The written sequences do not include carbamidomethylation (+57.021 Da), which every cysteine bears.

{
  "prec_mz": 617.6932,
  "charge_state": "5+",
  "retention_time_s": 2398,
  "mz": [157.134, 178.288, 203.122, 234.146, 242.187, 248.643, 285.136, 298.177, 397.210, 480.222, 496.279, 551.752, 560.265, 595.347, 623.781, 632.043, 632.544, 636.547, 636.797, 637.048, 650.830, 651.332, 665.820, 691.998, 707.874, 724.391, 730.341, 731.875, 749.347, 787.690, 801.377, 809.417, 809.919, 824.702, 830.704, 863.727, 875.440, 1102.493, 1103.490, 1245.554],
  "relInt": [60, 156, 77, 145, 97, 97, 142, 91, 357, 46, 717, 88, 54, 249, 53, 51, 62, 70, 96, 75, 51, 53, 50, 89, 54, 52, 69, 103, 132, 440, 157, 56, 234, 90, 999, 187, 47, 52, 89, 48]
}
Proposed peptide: FHNGNLPLHENGMQIHAYN[+0.9840]GDEVVYSK [0.60] or FHNGNLPLHEN[+0.9840]GMQIHAYNGDEVVYSK [0.05] or FHN[+0.9840]GNLPLHENGMQIHAYNGDEVVYSK [0.05]
Neutral mass: 3083.430 Da
Assignments (first sequence): y2 at 234.146, y4(2+) at 248.643, b2 at 285.136, y5(2+) at 298.177, y3 at 397.210, y4 at 496.279, y5 at 595.347, b12(2+) at 665.820, b18(3+) at 691.998, y6 at 724.391, b19(3+) at 730.341, b20(3+) at 749.347, b21(3+) at 787.690, y21(3+) at 801.377, b22(3+) at 830.704, b23(3+) at 863.727

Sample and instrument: Sample from Escherichia coli. Conditions of this sample: fraction: peptide SEC fraction 8. Proteins were subjected to digestion with trypsin. Peptides were fragmented with HCD and the spectra were recorded on Orbitrap Fusion Lumos.